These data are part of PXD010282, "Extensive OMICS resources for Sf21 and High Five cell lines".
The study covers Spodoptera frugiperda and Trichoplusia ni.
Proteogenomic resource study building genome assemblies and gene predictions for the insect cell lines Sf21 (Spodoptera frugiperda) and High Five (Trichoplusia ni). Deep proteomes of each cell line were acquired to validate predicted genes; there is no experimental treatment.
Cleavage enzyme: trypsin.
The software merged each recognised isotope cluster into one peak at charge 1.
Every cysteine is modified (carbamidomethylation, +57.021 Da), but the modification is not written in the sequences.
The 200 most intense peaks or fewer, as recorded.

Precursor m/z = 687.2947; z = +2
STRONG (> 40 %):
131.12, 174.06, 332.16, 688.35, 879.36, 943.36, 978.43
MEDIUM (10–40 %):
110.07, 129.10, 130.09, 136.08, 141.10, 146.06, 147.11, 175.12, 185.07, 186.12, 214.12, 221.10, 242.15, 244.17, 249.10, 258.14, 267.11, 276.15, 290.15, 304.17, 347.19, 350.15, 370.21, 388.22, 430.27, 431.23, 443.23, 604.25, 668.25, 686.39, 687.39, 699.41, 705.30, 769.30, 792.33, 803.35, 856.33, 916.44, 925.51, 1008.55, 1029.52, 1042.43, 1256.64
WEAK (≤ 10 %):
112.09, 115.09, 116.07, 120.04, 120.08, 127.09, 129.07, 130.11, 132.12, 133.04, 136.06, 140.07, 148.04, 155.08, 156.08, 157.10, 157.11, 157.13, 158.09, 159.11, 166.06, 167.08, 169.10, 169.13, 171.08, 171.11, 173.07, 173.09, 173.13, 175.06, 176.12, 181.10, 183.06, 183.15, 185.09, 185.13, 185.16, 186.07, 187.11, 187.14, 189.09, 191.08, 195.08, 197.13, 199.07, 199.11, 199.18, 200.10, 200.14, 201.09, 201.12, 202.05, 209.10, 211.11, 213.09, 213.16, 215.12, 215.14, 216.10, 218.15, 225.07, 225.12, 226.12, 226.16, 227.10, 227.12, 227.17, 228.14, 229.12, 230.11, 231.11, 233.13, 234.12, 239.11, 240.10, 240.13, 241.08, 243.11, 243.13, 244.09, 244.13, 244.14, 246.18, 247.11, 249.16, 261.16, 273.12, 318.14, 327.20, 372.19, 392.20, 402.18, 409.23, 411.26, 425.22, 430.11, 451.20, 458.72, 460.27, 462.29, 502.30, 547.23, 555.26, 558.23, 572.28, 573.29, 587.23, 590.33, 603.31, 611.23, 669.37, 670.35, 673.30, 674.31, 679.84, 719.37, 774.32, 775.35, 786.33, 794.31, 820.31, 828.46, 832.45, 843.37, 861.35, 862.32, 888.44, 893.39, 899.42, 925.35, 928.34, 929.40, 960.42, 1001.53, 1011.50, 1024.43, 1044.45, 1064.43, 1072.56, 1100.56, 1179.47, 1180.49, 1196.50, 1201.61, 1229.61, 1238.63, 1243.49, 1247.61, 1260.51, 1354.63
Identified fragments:
y1 +R 175.12
y2 +E 304.17
y3 +M(+15.99) 451.20
y4 +C 611.23
y5 +G 668.25
y6 +T 769.30
y7 +S 856.33
y8 +S 943.36
y9 +V 1042.43
y10 +W(+31.99) 1260.51
b2 +IW(+31.99) 332.16
b3 +V 431.23
y1-H2O 157.11
y1-NH3 158.09
y4-CH4SO 547.23
y5-CH4SO 604.25
y6-CH4SO 705.30
y7-CH4SO 792.33
y8-CH4SO 879.36
y8-H2O 925.35
y9-CH4SO 978.43
y9-H2O 1024.43
y10-CH4SO 1196.50
imm R-NH3 112.09
imm C(cam) 133.04
y1 isotope 176.12
Top hit: IW(+31.99)VSSTGCM(+15.99)ER
Estimated confidence: 0.90
Bond coverage: 10 of 10
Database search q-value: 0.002
Measured neutral mass: 1372.575 Da
Residues whose order the peaks leave open: none